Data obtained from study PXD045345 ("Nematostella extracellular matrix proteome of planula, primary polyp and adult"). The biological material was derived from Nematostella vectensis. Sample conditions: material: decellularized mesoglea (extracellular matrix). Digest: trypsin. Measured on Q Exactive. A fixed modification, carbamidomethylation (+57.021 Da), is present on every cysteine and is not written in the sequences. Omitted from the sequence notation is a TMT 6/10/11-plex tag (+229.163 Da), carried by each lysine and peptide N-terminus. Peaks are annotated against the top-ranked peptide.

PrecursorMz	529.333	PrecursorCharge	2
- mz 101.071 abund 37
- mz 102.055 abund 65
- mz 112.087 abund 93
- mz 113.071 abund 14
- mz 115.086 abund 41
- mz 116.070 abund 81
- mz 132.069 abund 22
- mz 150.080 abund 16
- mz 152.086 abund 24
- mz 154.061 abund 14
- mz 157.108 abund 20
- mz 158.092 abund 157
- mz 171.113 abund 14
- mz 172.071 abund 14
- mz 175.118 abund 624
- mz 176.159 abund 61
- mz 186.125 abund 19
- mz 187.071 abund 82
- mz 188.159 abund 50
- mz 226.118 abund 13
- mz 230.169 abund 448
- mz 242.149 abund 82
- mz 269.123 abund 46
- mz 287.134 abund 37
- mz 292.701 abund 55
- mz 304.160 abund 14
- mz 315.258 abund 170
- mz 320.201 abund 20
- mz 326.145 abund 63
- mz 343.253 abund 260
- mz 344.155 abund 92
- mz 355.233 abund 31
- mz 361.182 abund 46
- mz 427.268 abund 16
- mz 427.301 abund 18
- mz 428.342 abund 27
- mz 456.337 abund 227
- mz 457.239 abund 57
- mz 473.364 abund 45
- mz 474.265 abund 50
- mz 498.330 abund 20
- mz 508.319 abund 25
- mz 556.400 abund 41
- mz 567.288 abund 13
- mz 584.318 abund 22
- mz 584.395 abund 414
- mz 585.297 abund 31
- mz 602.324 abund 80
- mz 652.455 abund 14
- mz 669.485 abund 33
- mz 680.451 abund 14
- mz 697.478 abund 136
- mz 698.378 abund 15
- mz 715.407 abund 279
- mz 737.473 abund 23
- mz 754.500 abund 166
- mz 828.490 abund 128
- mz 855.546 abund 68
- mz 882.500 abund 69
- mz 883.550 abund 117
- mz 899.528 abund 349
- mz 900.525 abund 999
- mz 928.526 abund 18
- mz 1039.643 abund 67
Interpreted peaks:
* 175.118 = y1
* 304.160 = y2
* 361.182 = y3
* 474.265 = y4
* 602.324 = y5
* 715.407 = y6
* 343.253 = b1
* 456.337 = b2
* 584.395 = b3
* 697.478 = b4
* 754.500 = b5
* 883.550 = b6
* 157.108 = y1-H2O
* 158.092 = y1-NH3
* 287.134 = y2-NH3
* 344.155 = y3-NH3
* 457.239 = y4-NH3
* 584.318 = y5-H2O
* 585.297 = y5-NH3
* 698.378 = y6-NH3
* 680.451 = b4-NH3
* 737.473 = b5-NH3
* 315.258 = a1
* 428.342 = a2
* 556.400 = a3
* 669.485 = a4
* 855.546 = a6
* 171.113 = int(LG)
* 187.071 = int(GE)
* 242.149 = int(IQ)
* 355.233 = int(IQL)
* 101.071 = immonium Q
* 102.055 = immonium E
* 112.087 = immonium R-NH3
* 230.169 = whole tag
Peptide candidates:
1. IIQLGER [0.99]
Modifications: only the fixed ones
Intensity explained: 64%
Bonds covered: 6 of 6
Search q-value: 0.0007
From protein: Spectrin beta chain (NEMVEDRAFT_v1g165235, A7S1C0)
Residues: 291-297
Residues the ladder does not order: none